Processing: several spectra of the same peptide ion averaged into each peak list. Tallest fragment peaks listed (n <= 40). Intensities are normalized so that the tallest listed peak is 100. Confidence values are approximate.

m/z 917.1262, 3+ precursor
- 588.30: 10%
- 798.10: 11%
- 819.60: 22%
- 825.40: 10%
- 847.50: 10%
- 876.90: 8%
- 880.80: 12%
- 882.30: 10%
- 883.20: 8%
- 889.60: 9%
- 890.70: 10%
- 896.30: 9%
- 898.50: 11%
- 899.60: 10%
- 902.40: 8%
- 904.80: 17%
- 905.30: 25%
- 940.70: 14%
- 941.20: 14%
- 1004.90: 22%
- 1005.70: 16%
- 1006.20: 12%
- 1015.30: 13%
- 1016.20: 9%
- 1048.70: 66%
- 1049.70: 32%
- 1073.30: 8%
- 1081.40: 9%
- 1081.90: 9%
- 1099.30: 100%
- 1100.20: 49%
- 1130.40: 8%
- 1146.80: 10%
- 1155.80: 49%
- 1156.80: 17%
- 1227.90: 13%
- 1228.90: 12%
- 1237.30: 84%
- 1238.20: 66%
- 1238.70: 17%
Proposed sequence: LYYLTSEADVGTVMDKLFDELAQK
Conf.: 90%
Chemical formula: C124H193N27O41S; Share of listed intensity explained: 48%; Bonds covered: 10 of 23; Protein: AFG1-like ATPase (Afg1l, Q32PX9)
Interpreted peaks: y5 = 588.30 | y14^2 = 798.10 | y22^3 = 825.40 | y15^2 = 847.50 | y16^2 = 905.30 | y17^2 = 940.70 | y18^2 = 1004.90 | y19^2 = 1048.70 | b19^2 = 1081.90 | y20^2 = 1099.30 | y21^2 = 1155.80 | y22^2 = 1237.30

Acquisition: The sample was obtained from Rattus norvegicus. Peptide fragmentation: CID. Low-resolution MS/MS; allow 0.5 m/z on fragment masses.